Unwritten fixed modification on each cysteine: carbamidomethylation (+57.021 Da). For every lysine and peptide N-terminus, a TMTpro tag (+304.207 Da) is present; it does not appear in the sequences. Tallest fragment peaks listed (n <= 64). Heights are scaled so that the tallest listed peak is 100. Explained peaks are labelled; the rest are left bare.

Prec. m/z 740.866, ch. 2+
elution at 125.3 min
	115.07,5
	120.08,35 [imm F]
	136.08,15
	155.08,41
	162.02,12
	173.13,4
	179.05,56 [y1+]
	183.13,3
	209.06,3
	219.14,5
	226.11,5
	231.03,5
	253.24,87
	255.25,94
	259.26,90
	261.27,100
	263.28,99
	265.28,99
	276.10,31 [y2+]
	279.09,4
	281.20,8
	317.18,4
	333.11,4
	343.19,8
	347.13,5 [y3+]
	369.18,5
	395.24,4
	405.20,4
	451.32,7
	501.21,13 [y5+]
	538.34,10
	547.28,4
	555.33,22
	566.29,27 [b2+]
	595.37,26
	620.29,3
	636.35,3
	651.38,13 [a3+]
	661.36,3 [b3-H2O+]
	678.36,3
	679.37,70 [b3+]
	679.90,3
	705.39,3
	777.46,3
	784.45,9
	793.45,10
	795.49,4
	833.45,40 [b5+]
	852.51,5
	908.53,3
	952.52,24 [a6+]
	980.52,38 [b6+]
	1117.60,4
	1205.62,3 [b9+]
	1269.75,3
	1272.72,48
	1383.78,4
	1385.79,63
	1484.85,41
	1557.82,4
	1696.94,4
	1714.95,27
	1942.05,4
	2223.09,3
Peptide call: TCLPGFPGAPC (prob. 99%)
Mods: only the fixed ones
Backbone bonds with an ion: 7 of 10
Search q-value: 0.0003

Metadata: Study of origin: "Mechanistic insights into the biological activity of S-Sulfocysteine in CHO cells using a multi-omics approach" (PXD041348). Source species: Cricetulus griseus. Experimental condition: run type: fraction series; strain: CHO-K1 GS; material: cells; extract: tryptic peptides, high pH reversed-phase fraction; fraction: fraction 3. Digest: trypsin. Note that the instrument was timsTOF Pro.